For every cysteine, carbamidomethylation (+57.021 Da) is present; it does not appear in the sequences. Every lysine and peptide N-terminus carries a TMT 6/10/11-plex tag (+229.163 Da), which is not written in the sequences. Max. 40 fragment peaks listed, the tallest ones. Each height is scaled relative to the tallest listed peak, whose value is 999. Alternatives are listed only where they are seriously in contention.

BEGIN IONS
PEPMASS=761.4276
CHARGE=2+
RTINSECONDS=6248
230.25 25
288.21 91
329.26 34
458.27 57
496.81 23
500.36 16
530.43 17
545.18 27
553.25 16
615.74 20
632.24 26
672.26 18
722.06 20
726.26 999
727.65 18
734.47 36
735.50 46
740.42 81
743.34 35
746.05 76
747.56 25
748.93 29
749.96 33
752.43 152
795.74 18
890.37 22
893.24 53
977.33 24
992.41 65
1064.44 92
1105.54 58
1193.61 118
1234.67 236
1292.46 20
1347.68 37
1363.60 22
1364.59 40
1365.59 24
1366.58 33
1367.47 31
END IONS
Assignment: VESSFNVLEIR, probability 0.99
Modified residues: only the fixed ones
Chemical formula: C65[13C]4H113N16[15N]O21
Calculated mass: 1520.8401 Da
Bonds covered: 10 of 10
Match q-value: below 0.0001
Protein: Capping protein, Arp2/3 and myosin-I linker protein 3 (Carmil3, Q3UFQ8)
Neutral mass: 1520.841 Da
Residues whose order the peaks leave open: none
Interpreted peaks: 288.21 is y_2 +IR, 743.34 is y_6, 890.37 is y_7 +F, 977.33 is y_8 +S, 1064.44 is y_9 +S, 1193.61 is y_10 +E, 329.26 is b_1 +V, 458.27 is b_2 +E, 545.18 is b_3 +S, 632.24 is b_4 +S, 893.24 is b_6 +FN, 992.41 is b_7 +V, 1105.54 is b_8 +L, 1234.67 is b_9 +E, 1347.68 is b_10 +I, 726.26 is y_6-NH3, 752.43 is prec-H2O^2+

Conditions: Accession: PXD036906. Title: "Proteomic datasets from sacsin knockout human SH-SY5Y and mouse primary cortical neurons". Organism(s): Mus musculus. The proteins were cleaved with trypsin. Fragmentation technique: CID. Fragments were measured at unit resolution, so match them within 0.5 m/z.